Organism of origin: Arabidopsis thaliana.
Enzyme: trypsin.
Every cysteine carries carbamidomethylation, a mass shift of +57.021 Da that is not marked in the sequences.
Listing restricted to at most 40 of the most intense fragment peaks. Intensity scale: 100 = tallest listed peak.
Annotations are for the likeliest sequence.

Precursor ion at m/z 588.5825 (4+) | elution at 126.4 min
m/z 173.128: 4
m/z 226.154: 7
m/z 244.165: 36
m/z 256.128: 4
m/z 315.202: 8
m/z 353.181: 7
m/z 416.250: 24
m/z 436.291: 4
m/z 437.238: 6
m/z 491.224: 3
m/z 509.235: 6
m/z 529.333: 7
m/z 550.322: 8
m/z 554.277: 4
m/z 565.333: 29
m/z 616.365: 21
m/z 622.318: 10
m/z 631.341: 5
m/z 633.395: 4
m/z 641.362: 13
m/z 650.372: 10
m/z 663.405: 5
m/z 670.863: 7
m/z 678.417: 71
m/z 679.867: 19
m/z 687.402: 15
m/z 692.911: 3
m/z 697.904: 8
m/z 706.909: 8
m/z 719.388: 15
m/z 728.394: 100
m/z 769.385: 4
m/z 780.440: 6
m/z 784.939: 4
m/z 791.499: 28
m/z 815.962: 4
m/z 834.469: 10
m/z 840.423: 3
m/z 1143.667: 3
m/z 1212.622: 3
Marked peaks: none made
Possible identities: not identified
Observed mass: 2350.301 Da